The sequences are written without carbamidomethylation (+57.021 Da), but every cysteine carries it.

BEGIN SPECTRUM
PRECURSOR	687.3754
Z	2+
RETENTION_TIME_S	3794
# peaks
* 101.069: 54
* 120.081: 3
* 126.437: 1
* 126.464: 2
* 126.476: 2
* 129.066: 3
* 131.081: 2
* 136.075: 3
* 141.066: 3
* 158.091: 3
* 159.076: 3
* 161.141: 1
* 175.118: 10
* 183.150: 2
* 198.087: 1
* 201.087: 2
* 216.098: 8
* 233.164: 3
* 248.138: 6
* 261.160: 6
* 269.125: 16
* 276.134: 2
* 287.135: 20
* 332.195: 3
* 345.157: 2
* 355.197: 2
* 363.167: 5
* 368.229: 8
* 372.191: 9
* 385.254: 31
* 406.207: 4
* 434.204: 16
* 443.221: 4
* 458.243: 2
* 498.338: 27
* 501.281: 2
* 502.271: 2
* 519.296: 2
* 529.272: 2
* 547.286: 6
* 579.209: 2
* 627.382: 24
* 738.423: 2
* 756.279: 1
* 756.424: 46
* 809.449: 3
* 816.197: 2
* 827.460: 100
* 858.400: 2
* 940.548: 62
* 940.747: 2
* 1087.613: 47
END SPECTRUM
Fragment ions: y7 = 827.460, y8 = 940.548, immonium Q = 101.069, y9 = 1087.613, y6 = 756.424, y3 = 385.254, y4 = 498.338, y5 = 627.382, b3 = 287.135, b4 = 434.204, b3-H2O = 269.125, y1 = 175.118, y3-NH3 = 368.229, int. SQ = 216.098, int. QF-CO = 248.138, int. FL = 261.160, b5 = 547.286, int. SQF = 363.167, a4 = 406.207, b2-H2O = 141.066, y7-H2O = 809.449, immonium F = 120.081, y1-NH3 = 158.091, b2 = 159.076, int. FLA = 332.195, int. FL-CO = 233.164, b5-H2O = 529.272, int. QF = 276.134, a5 = 519.296, int. SQF-H2O = 345.157, b8-H2O = 858.400, int. AE = 201.087, a2 = 131.081, int. SQ-H2O = 198.087
Proposed peptides:
1. ASQFLAEELPIR [99%]
Modified residues: none | Calculated mass: 1372.7351 Da | Intensity explained: 92% | Bond coverage: 9 of 11 | Protein match: Protein-serine/threonine kinase (SMACR_06751, A0A8S8ZSG7) | Residues: 44-55 | Precursor neutral mass: 1372.736 Da | Residues the ladder does not order: A1-S2, P10-I11

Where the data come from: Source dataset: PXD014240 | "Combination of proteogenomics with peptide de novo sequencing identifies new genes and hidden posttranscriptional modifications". Sampled organism(s): Sordaria macrospora. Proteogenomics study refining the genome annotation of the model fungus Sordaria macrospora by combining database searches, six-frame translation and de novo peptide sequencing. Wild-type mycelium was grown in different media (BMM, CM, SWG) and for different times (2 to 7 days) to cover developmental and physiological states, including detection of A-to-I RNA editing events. Protease for the digest: trypsin.